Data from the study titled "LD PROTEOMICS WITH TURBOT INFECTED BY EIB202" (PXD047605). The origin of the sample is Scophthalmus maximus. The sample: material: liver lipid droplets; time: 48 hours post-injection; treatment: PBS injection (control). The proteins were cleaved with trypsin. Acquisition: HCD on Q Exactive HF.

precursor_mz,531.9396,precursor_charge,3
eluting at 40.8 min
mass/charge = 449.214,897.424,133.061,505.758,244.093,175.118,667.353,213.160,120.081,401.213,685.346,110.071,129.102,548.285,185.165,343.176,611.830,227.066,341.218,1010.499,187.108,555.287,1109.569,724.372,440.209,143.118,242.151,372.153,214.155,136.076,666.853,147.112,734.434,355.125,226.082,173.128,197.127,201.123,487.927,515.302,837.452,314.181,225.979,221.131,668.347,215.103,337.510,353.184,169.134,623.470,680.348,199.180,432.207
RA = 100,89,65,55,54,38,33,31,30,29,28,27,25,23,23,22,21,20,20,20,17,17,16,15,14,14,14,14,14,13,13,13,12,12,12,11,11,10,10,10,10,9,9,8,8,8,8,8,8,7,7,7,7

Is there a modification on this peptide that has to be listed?
Negative.

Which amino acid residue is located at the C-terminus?
R = arginine.

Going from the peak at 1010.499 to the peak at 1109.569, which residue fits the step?
With a residue mass of 99.068, valine (V) matches the gap of 99.070.

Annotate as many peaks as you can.
110.071 imm(H); 120.081 imm(F); 175.118 y1; 185.165 LV-CO internal; 213.160 LV internal; 214.155 QL-CO internal; 226.082 b2-H2O; 227.066 b2-NH3; 242.151 QL internal; 244.093 b2; 341.218 QLV internal; 343.176 y5 2+; 355.125 b3-NH3; 372.153 b3; 401.213 y3; 440.209 y7-H2O 2+; 449.214 y7 2+; 505.758 y8 2+; 548.285 y4; 555.287 y9 2+; 611.830 y10 2+; 666.853 y11-H2O 2+; 667.353 y11-NH3 2+; 680.348 b6-NH3; 685.346 y5; 897.424 y7; 1010.499 y8; 1109.569 y9

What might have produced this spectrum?
DQQLVLPDHFPER
Posterior probability: 0.99

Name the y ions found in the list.
y1, y3, y4, y5, y7, y8, y9 and y10.

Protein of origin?
Putative BTB/POZ domain-containing protein KCTD8-like (F2P81_007704, A0A2U9C9G4), residues 81 to 93.